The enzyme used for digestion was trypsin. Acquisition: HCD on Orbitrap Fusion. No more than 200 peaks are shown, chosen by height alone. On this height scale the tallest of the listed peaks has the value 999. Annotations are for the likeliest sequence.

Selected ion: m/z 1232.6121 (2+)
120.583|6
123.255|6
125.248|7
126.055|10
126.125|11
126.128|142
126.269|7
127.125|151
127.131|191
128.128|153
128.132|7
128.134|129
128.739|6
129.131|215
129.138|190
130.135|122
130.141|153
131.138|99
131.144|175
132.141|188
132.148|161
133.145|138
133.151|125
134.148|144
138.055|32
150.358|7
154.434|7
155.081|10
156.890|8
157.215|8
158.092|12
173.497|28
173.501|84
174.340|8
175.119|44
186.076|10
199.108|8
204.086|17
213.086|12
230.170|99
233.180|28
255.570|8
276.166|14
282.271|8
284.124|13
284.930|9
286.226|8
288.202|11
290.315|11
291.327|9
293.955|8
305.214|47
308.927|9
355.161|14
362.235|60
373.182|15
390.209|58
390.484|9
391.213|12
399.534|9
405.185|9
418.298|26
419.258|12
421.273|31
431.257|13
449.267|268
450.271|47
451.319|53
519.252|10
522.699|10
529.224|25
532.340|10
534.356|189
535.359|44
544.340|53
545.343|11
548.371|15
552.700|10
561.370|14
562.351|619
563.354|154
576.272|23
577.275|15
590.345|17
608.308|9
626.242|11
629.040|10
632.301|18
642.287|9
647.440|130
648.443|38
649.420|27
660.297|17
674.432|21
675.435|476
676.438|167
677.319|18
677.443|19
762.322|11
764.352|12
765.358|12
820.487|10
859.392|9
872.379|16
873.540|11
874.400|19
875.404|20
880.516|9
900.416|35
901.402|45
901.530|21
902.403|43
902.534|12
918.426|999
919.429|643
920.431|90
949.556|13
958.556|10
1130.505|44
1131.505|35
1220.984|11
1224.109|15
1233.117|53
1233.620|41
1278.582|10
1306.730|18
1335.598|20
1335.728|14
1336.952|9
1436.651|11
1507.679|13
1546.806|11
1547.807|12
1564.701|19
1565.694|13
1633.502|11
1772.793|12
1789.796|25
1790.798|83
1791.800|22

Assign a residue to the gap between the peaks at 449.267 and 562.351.
The two peaks differ by 113.084; this matches leucine or isoleucine (L/I), residue mass 113.084.

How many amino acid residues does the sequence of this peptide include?
22 residues long.

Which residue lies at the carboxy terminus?
Arginine [R].

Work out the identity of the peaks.
126.125 reporter ion, 126.128 reporter ion, 127.125 reporter ion, 127.131 reporter ion, 128.128 reporter ion, 128.132 reporter ion, 128.134 reporter ion, 129.131 reporter ion, 129.138 reporter ion, 130.135 reporter ion, 130.141 reporter ion, 131.138 reporter ion, 131.144 reporter ion, 132.141 reporter ion, 132.148 reporter ion, 133.145 reporter ion, 133.151 reporter ion, 134.148 reporter ion, 155.081 int. PG, 158.092 y1-NH3+, 175.119 y1+, 213.086 int. PD, 276.166 y2+, 284.124 int. PEG, 305.214 whole tag, 355.161 int. PEGA, 362.235 b1+, 373.182 y3-NH3+, 390.209 y3+, 391.213 y3+ isotope, 421.273 a2+, 431.257 b2-H2O+, 449.267 b2+, 450.271 b2+ isotope, 519.252 y4+, 529.224 int. PGSTGE, 534.356 a3+, 535.359 a3+ isotope, 544.340 b3-H2O+, 545.343 b3-H2O+ isotope, 562.351 b3+, 563.354 b3+ isotope, 576.272 y5+, 577.275 y5+ isotope, 647.440 a4+, 648.443 a4+ isotope, 660.297 y6-NH3+, 675.435 b4+, 676.438 b4+ isotope, 677.319 y6+, 677.443 b4+ 2nd isotope, 764.352 y7+, 765.358 y7+ isotope, 873.540 a6+, 900.416 y9-H2O+, 901.402 y9-NH3+, 901.530 b6+, 902.403 y9-NH3+ isotope, 902.534 b6+ isotope, 918.426 y9+, 919.429 y9+ isotope, 920.431 y9+ 2nd isotope, 958.556 b7+, 1130.505 y11+, 1131.505 y11+ isotope, 1224.109 precursor-NH3++, 1546.806 b13+, 1547.807 b13+ isotope, 1789.796 y18+

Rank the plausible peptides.
(+304.21)-GSLIPEGATGFPDPGSTGENTR, probability 99%

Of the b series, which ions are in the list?
b1, b2, b3, b4, b6, b7 and b13.

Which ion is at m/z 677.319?
m/z 677.319 corresponds to y6+, i.e. the last 6 residues (TGENTR), charge 1+.

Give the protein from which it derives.
Dedicator of cytokinesis 11 (Dock11, A0A0G2JV16), residues 1252 to 1273.